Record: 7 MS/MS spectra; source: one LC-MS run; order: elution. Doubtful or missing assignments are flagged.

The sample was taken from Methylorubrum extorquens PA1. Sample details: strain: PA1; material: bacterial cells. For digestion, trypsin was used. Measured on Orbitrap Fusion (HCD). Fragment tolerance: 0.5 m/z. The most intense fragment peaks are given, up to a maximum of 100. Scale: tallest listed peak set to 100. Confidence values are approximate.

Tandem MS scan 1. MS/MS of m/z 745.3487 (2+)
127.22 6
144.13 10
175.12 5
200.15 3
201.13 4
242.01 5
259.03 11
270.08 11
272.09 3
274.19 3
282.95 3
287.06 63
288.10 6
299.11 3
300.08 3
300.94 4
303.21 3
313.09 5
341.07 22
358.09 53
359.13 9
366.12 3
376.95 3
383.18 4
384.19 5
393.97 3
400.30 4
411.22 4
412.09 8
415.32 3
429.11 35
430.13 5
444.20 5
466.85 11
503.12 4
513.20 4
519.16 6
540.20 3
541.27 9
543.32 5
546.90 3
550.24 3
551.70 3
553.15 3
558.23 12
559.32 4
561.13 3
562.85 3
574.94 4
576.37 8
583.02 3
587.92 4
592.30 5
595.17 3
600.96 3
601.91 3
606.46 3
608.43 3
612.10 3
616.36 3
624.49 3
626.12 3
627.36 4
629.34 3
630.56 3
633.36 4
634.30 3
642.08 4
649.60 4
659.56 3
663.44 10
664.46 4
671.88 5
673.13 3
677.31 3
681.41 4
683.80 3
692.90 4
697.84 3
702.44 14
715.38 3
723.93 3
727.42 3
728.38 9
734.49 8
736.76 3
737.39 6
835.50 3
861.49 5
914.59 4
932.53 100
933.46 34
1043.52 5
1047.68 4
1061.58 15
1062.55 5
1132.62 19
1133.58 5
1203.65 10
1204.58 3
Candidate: [+57.0215]-NDAAEPTASGSGTVR
Est. probability: 0.80
Other possibilities: none
Peak labels:
| m/z | ion |
|---|---|
| 175.12 | y1 |
| 274.19 | y2 |
| 576.37 | y6 |
| 663.44 | y7 |
| 734.49 | y8 |
| 835.50 | y9 |
| 932.53 | y10 |
| 466.85 | y10^2 |
| 1061.58 | y11 |
| 1132.62 | y12 |
| 1203.65 | y13 |
| 287.06 | b2 |
| 358.09 | b3 |
| 429.11 | b4 |
| 558.23 | b5 |
| 415.32 | y4-17 |
| 1043.52 | y11-18 |
| 270.08 | b2-17 |
| 341.07 | b3-17 |
| 411.22 | b4-18 |
| 540.20 | b5-18 |
| 541.27 | b5-17 |
| 144.13 | a1 |
| 259.03 | a2 |
| 627.36 | a6 |
| 728.38 | a7 |
| 359.13 | b3 13C |
| 430.13 | b4 13C |
| 664.46 | y7 13C |
| 933.46 | y10 13C |
| 1062.55 | y11 13C |
| 1133.58 | y12 13C |
| 1204.58 | y13 13C |

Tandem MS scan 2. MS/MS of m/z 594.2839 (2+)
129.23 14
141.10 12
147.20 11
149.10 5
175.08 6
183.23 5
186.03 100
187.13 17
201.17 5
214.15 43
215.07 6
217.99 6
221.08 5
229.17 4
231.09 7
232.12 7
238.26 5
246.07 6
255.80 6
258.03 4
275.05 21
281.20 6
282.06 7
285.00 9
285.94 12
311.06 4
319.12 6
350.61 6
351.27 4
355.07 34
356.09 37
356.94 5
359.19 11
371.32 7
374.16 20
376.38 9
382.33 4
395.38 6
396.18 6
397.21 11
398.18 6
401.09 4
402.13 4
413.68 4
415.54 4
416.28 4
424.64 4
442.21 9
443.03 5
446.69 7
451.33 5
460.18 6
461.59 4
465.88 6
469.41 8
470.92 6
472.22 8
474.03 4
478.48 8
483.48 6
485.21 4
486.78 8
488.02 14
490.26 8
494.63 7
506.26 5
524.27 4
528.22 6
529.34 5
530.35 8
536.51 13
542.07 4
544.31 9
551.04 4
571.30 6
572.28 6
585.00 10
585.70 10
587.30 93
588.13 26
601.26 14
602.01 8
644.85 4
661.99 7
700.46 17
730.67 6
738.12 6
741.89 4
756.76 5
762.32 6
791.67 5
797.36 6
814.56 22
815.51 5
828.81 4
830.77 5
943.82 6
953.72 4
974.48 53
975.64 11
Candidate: [+57.0215]-GVC[+57.0215]NLPNGSGR
Est. probability: 0.70
Other possibilities: none
Peak labels:
| m/z | ion |
|---|---|
| 175.08 | y1 |
| 232.12 | y2 |
| 319.12 | y3 |
| 376.38 | y4 |
| 490.26 | y5 |
| 587.30 | y6 |
| 700.46 | y7 |
| 814.56 | y8 |
| 974.48 | y9 |
| 214.15 | b2 |
| 374.16 | b3 |
| 601.26 | b5 |
| 359.19 | y4-17 |
| 472.22 | y5-18 |
| 797.36 | y8-17 |
| 356.09 | b3-18 |
| 186.03 | a2 |
| 460.18 | a4 |
| 488.02 | y9^2 or b4 |
| 356.94 | b3-18 13C |
| 588.13 | y6 13C |
| 815.51 | y8 13C |
| 975.64 | y9 13C |

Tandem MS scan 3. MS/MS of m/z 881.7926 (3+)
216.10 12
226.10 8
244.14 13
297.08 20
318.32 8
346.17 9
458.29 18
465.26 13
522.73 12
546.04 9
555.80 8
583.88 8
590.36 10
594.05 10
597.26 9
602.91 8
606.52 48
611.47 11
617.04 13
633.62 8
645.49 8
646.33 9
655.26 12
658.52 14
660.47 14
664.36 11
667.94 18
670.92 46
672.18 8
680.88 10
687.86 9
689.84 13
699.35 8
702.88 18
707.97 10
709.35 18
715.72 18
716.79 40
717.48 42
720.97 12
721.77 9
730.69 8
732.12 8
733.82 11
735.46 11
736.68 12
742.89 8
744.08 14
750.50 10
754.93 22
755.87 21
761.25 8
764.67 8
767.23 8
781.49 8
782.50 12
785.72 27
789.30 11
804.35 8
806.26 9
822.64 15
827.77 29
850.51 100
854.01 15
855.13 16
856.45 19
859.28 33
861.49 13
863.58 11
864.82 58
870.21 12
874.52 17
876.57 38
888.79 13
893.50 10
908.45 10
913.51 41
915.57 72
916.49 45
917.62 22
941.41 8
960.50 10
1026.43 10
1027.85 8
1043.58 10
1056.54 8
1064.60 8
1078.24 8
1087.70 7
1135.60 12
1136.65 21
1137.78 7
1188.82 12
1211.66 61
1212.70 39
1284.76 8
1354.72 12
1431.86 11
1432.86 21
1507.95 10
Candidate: NEAEARPKPAAPGAAPAQ[+0.9840]PEVTVSQR
Est. probability: 0.75
Other possibilities: NEAEARPKPAAPGAAPAQPEVTVSQR selected as M+1 (confidence 0.05)
Deamidation and a 13C precursor both add about 1 Da.
Peak labels for the first candidate:
| m/z | ion |
|---|---|
| 590.36 | y5 |
| 915.57 | y8 |
| 1354.72 | y13 |
| 754.93 | y15^2 |
| 874.52 | y18^2 |
| 244.14 | b2 |
| 1064.60 | b10 |
| 1135.60 | b11 |
| 617.04 | b12^2 |
| 645.49 | b13^2 |
| 680.88 | b14^2 |
| 1431.86 | b15 |
| 716.79 | b15^2 |
| 864.82 | b18^2 |
| 913.51 | b19^2 |
| 1027.85 | b21^2 |
| 1078.24 | b22^2 |
| 226.10 | b2-18 |
| 750.50 | b7-18 |
| 216.10 | a2 |
| 916.49 | y8 13C |

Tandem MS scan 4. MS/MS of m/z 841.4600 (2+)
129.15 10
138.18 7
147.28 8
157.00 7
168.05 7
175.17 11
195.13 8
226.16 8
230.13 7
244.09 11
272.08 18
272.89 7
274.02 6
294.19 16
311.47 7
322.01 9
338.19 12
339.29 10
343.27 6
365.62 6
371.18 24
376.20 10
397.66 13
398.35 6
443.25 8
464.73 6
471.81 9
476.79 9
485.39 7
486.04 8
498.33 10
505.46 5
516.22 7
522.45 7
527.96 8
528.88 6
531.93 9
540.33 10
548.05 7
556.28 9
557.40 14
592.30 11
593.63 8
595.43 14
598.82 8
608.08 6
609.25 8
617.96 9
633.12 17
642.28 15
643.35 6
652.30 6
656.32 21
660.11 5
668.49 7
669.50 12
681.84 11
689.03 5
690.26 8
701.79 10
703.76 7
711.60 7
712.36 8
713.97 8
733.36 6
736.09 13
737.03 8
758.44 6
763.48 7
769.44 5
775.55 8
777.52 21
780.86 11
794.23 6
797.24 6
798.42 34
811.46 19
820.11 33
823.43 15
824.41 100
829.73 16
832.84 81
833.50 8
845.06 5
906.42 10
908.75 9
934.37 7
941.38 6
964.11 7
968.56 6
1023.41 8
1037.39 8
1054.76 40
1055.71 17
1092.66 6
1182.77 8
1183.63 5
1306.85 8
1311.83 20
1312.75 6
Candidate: [+43.0058]-DLVEGAPKPVKEGATK
Est. probability: 0.85
Other possibilities: none
Chemical formula: C73H124N20O25
Calculated mass: 1680.9046 Da
Protein match: Large ribosomal subunit protein bL12 (rplL, A9W8N7)
Order not shown by the fragments: D1-L2, P7-K8, P9-K11, G13-T15
Peak labels:
| m/z | ion |
|---|---|
| 147.28 | y1 |
| 376.20 | y4 |
| 505.46 | y5 |
| 829.73 | y8 |
| 1054.76 | y10 |
| 527.96 | y10^2 |
| 1182.77 | y12 |
| 1311.83 | y13 |
| 272.08 | b2 |
| 371.18 | b3 |
| 557.40 | b5 |
| 1306.85 | b12 |
| 129.15 | y1-18 |
| 811.46 | y8-18 |
| 244.09 | a2 |
| 343.27 | a3 |
| 832.84 | parent-18^2 |
| 1055.71 | y10 13C |
| 1183.63 | y12 13C |
| 1312.75 | y13 13C |

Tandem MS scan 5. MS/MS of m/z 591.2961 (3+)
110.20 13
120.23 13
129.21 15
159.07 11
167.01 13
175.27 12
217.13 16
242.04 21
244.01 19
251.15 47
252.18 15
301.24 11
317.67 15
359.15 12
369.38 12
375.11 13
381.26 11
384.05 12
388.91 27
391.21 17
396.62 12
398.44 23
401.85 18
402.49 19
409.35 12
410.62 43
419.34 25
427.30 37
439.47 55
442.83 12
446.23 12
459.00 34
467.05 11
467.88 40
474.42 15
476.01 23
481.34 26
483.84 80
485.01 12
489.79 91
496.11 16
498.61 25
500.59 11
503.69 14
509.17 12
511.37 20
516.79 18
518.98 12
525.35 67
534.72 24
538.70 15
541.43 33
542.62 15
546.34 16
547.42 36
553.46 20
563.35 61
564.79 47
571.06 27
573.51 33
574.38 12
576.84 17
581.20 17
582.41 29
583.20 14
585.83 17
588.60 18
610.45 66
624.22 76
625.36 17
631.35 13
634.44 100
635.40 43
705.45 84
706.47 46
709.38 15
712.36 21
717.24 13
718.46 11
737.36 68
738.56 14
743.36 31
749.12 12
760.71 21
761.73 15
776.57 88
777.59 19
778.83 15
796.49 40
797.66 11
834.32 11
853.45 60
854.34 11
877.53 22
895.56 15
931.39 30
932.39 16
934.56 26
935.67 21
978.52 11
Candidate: [+43.0058]-AHEENLTGTAAAYRPK
Est. probability: 0.70
Other possibilities: none
Peak labels:
| m/z | ion |
|---|---|
| 563.35 | y4 |
| 634.44 | y5 |
| 705.45 | y6 |
| 776.57 | y7 |
| 877.53 | y8 |
| 439.47 | y8^2 |
| 934.56 | y9 |
| 467.88 | y9^2 |
| 381.26 | b3 |
| 624.22 | b5 |
| 737.36 | b6 |
| 369.38 | b6^2 |
| 546.34 | y4-17 |
| 709.38 | a6 |
| 110.20 | H immonium |
| 625.36 | b5 13C |
| 635.40 | y5 13C |
| 706.47 | y6 13C |
| 738.56 | b6 13C |
| 777.59 | y7 13C |

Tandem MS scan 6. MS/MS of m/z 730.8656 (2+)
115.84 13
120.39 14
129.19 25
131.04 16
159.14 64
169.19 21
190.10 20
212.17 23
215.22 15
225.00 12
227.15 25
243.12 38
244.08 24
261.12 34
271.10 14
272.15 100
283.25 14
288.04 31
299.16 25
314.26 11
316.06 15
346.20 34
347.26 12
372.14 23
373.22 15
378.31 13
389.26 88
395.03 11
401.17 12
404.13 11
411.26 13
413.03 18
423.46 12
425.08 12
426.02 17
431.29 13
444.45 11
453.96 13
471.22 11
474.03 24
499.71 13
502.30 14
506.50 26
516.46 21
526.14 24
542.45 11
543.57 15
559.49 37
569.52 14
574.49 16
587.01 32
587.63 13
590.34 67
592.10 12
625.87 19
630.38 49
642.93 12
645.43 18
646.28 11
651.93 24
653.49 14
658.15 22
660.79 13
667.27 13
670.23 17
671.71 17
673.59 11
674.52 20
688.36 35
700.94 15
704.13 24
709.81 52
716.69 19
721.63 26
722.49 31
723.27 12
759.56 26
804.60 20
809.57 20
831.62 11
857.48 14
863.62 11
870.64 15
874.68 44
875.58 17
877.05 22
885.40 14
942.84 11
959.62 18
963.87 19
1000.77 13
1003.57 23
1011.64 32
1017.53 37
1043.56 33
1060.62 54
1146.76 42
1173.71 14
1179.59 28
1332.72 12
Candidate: SALEGEDAEGIKAK[+43.0058]
Est. probability: 0.85
Other possibilities: none
Chemical formula: C60H101N17O25
Calculated mass: 1459.7155 Da
Protein match: Chaperone protein DnaK (dnaK, A9W6R7)
Order not shown by the fragments: S1-A2
Peak labels:
| m/z | ion |
|---|---|
| 190.10 | y1 |
| 261.12 | y2 |
| 389.26 | y3 |
| 502.30 | y4 |
| 559.49 | y5 |
| 688.36 | y6 |
| 759.56 | y7 |
| 874.68 | y8 |
| 1003.57 | y9 |
| 1060.62 | y10 |
| 651.93 | y12^2 |
| 159.14 | b2 |
| 272.15 | b3 |
| 401.17 | b4 |
| 959.62 | b10 |
| 243.12 | y2-18 |
| 857.48 | y8-17 |
| 131.04 | a2 |
| 875.58 | y8 13C |

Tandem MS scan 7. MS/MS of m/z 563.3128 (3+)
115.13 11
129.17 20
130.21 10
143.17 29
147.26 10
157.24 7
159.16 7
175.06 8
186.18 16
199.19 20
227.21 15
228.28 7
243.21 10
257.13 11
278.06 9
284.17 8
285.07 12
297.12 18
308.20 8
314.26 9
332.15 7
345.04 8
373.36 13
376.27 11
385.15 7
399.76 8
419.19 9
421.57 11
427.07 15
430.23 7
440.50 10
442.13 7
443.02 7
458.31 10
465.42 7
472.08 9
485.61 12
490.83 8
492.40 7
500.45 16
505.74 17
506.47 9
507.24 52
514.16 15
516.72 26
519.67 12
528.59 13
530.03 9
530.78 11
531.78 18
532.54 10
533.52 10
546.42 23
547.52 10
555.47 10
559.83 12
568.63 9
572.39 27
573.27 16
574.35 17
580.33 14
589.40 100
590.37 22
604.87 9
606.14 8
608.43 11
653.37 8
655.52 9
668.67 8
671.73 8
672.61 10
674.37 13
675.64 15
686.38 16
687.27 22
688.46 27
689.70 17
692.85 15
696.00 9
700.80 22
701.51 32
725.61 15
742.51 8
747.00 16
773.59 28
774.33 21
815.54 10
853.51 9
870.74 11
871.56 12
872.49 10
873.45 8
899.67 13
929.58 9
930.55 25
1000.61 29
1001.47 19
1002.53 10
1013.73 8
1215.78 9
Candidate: KVDETLEGGAVGLTK[+43.0058]K
Est. probability: 0.90
Other possibilities: none
Chemical formula: C72H126N20O26
Calculated mass: 1686.9152 Da
Protein match: Small ribosomal subunit protein uS2 (rpsB, A9W4G3)
Order not shown by the fragments: K1-L6, G12-L13, T14-K15
Peak labels:
| m/z | ion |
|---|---|
| 147.26 | y1 |
| 419.19 | y3 |
| 589.40 | y5 |
| 688.46 | y6 |
| 345.04 | y6^2 |
| 686.38 | b6 |
| 815.54 | b7 |
| 929.58 | b9 |
| 465.42 | b9^2 |
| 1000.61 | b10 |
| 129.17 | y1-18 |
| 572.39 | y5-17 |
| 742.51 | y7-17 |
| 590.37 | y5 13C |
| 1001.47 | b10 13C |